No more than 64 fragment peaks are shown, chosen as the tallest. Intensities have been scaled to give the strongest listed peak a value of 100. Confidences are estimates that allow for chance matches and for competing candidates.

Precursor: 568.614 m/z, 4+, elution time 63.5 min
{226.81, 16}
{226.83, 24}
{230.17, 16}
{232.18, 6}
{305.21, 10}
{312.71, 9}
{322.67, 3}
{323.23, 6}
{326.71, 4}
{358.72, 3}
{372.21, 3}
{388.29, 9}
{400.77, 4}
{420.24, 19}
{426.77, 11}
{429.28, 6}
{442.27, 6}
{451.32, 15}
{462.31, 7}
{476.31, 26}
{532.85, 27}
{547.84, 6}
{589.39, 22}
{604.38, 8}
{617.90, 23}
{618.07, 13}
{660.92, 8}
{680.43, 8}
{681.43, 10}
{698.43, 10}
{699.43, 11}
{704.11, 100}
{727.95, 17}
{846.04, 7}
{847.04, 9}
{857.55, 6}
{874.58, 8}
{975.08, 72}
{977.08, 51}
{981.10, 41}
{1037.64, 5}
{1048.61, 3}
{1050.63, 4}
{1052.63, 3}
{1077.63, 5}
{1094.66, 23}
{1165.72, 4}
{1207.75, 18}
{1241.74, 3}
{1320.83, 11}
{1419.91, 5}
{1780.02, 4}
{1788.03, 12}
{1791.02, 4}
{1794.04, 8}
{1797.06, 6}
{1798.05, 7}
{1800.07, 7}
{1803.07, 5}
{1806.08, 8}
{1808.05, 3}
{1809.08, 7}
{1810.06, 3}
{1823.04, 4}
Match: (tmtpro)-DK(tmtpro)VILGYGPIK(tmtpro)R
Est. probability: 0.99
Molecular formula: C87[13C]21H182N20[15N]6O25 | Theoretical neutral mass: 2270.4296 Da | Share of listed intensity explained: 35% | Bonds covered: 8 of 11 | Protein match: Uncharacterized protein (Bd2726, Q6MJP4) | Position in protein: 300-311 | Taxon: Bdellovibrio bacteriovorus | Order taken from the database: P9-R12
Peak annotations:
m/z 874.58: y5
m/z 1037.64: y6 +Y
m/z 1094.66: y7 +G
m/z 547.84: y7^2
m/z 1207.75: y8 +L
m/z 604.38: y8^2
m/z 1320.83: y9 +I
m/z 660.92: y9^2
m/z 1419.91: y10 +V
m/z 618.07: y11^3 +K(tmtpro)
m/z 420.24: b1 +(tmtpro)-D
m/z 426.77: b2^2 +K(tmtpro)
m/z 476.31: b3^2 +V
m/z 532.85: b4^2 +I
m/z 589.39: b5^2 +L
m/z 617.90: b6^2 +G
m/z 699.43: b7^2 +Y
m/z 727.95: b8^2 +G
m/z 400.77: y4-NH3^2
m/z 857.55: y5-NH3
m/z 429.28: y5-NH3^2
m/z 1077.63: y7-NH3
m/z 305.21: intact tag

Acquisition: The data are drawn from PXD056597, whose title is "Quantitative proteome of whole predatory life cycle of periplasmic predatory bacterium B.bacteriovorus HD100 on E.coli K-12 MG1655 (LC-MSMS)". Sample origin: Bdellovibrio bacteriovorus HD100. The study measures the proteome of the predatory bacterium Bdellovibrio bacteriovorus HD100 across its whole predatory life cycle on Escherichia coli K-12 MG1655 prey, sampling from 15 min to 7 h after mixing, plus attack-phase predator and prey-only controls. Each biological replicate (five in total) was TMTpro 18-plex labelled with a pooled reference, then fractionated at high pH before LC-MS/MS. The digestion used trypsin. The data come from Orbitrap Fusion Lumos.